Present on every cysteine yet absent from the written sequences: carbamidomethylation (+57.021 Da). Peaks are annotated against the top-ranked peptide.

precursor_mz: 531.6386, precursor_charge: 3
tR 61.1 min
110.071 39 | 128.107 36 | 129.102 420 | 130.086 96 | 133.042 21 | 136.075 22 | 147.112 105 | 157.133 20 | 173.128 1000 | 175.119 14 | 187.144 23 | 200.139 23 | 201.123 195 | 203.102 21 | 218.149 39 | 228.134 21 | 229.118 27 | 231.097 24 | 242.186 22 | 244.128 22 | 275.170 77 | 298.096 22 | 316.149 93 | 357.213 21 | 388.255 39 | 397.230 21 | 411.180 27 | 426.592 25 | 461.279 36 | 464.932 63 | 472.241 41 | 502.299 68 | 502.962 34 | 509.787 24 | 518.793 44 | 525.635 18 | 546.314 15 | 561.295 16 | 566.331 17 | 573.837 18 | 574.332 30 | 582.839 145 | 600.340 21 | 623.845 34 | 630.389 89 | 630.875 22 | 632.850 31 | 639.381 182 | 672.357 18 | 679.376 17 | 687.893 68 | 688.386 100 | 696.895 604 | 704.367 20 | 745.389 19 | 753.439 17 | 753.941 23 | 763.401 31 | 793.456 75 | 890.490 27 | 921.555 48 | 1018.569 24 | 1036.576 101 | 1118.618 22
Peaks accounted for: 129.102: y1-H2O | 130.086: y1-NH3 | 136.075: Imm-Y | 147.112: y1 | 173.128: a2 | 200.139: y2-H2O | 201.123: b2 | 218.149: y2 | 228.134: int. NI | 229.118: int. ID | 242.186: int. LK | 244.128: int. KD | 275.170: y3 | 316.149: b3 | 357.213: int. DLK | 388.255: y4 | 397.230: y7^2 | 426.592: y11^3 | 461.279: y8^2 | 464.932: y12^3 | 472.241: int. DLKD | 502.299: y5 | 509.787: y9-H2O^2 | 518.793: y9^2 | 525.635: precursor-H2O^3 | 546.314: b9^2 | 573.837: y10-H2O^2 | 574.332: y10-NH3^2 | 582.839: y10^2 | 630.389: y6 | 630.875: y11-NH3^2 | 639.381: y11^2 | 672.357: b6 | 679.376: b12-H2O^2 | 687.893: y12-H2O^2 | 688.386: b12^2 | 696.895: y12^2 | 753.439: y13^2 | 753.941: y13^2 M+1 | 793.456: y7 | 921.555: y8 | 1018.569: y9-H2O | 1036.576: y9
Best hit: SIDLKDKYKNIGAK
Match probability: 99%
Next best: -
Elemental formula: C71H121N19O22 | Calculated monoisotopic mass: 1591.8934 Da | Precursor error: +0.4 ppm | Intensity explained: 89% | Bond coverage: 13 of 13 | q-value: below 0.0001 | Observed mass: 1591.894 Da | Residues whose order the peaks leave open: none

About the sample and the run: The study covers Homo sapiens and Mus musculus. The sample was digested using trypsin. Note that the instrument was Q Exactive.